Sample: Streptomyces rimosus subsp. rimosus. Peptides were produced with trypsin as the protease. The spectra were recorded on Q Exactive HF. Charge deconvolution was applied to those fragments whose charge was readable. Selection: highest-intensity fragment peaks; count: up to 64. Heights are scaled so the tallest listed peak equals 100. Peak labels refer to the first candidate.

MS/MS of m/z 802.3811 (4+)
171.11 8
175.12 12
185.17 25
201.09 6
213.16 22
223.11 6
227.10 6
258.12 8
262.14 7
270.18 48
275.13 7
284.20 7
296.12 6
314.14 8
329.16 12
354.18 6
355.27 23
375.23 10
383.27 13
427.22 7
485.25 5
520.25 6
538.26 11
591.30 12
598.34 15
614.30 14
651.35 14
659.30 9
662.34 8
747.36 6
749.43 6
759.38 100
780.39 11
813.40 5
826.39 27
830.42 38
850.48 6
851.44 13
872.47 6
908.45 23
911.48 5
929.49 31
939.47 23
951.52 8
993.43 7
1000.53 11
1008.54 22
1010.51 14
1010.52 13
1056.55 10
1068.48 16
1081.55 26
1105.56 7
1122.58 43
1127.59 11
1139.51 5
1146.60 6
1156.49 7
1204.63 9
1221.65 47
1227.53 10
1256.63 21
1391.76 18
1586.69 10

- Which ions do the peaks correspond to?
  y1 175.12
b2 275.13
LIG internal 284.20
PES-H2O internal 296.12
PES internal 314.14
PESL internal 427.22
y4-H2O 520.25
y4 538.26
b5 614.30
y5 651.35
y6 780.39
b7 826.39
b16-H2O(2+) 830.42
y8 908.45
a8 911.48
b8 939.47
b9 1010.51
y9 1068.48
b10 1081.55
y10 1139.51
y15 1586.69

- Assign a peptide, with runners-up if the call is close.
  HHPELPDLAAPESLIGESSSAC(cam)GAELSFER
Estimated confidence: almost certain, 99%
Not ruled out: n/a